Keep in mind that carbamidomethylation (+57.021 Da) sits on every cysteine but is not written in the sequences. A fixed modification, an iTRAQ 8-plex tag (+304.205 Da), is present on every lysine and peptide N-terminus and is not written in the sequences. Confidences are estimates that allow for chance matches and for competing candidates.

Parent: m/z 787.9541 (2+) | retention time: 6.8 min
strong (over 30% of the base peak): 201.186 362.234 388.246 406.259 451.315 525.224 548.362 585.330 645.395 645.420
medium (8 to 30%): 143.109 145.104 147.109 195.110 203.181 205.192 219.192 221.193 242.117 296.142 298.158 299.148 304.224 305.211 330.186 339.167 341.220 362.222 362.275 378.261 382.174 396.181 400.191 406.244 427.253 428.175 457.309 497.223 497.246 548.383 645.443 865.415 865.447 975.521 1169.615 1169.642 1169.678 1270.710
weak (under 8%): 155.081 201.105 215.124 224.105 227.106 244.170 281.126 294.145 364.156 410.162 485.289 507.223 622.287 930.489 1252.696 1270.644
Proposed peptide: TPPGSGEPPK
Reliability: 90%
Chemical formula: C56[13C]14H115N17[15N]2O21 | Theoretical neutral mass: 1573.8925 Da | Bond coverage: 4 of 9 | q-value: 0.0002 | Order not shown by the fragments: P2-E7
Assigned peaks: y1 = 451.315 | y2 = 548.362 | y3 = 645.420 | y9 = 1169.642 | y9(2+) = 585.330 | b1 = 406.259 | b7 = 930.489 | a1 = 378.261 | internal PPGS = 339.167 | internal PGSGE = 428.175 | internal PPGSGE = 525.224 | tag ion = 305.211

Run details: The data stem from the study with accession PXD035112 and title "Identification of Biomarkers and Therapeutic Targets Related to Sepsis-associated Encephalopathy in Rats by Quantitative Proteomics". In terms of species, the sample is from Rattus norvegicus. Recorded for this sample: strain: Sprague-Dawley; material: whole brain tissue; time: 24 h after surgery; mixed groups: cecal ligation and puncture sepsis and sham surgery. Proteolytic enzyme: trypsin. Instrument used: TripleTOF 5600.